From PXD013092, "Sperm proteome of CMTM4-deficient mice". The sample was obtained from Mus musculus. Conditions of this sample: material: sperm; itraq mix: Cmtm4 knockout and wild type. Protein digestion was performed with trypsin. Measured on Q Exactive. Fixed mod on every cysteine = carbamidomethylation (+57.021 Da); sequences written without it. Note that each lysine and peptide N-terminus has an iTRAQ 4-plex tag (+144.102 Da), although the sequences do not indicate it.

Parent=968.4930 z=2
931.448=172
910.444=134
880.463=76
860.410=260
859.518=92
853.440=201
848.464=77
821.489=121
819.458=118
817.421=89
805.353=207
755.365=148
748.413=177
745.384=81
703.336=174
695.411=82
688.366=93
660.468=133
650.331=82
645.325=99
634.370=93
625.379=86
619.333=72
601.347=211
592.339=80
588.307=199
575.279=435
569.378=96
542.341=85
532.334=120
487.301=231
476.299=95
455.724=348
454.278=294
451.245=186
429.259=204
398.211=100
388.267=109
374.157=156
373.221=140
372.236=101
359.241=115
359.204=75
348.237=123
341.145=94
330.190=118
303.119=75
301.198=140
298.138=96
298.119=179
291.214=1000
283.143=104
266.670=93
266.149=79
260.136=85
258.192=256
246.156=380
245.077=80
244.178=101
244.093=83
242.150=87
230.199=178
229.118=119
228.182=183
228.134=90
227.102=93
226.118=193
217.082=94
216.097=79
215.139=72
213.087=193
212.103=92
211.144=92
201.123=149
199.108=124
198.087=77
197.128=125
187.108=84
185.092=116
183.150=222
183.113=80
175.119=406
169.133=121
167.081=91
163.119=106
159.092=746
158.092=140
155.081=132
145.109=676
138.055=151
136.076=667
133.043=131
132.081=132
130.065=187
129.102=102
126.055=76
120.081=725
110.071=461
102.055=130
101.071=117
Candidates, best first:
1. IDSDLGDAWAFFYK [very high, 99%]
Modified residues: only the fixed ones
Elemental formula: C87[13C]6H130N18[15N]2O25
Theoretical neutral mass: 1934.9658 Da
Mass error: +2.9 ppm
Bond coverage: 12 of 13
Protein: Pre-mRNA-processing factor 6 (Prpf6, Q91YR7)
Location: 870-883
Taxon: Mus musculus
Order not shown by the fragments: S3-D4
Annotated peaks: y1 291.214 | y2 454.278 | y3 601.347 | y4 748.413 | y5 819.458 | b1 258.192 | b2 373.221 | b4 575.279 | b5 688.366 | b6 745.384 | b7 860.410 | b8 931.448 | a1 230.199 | internal-GDA 244.093 | imm(F) 120.081 | imm(Y) 136.076 | imm(W) 159.092 | whole tag 145.109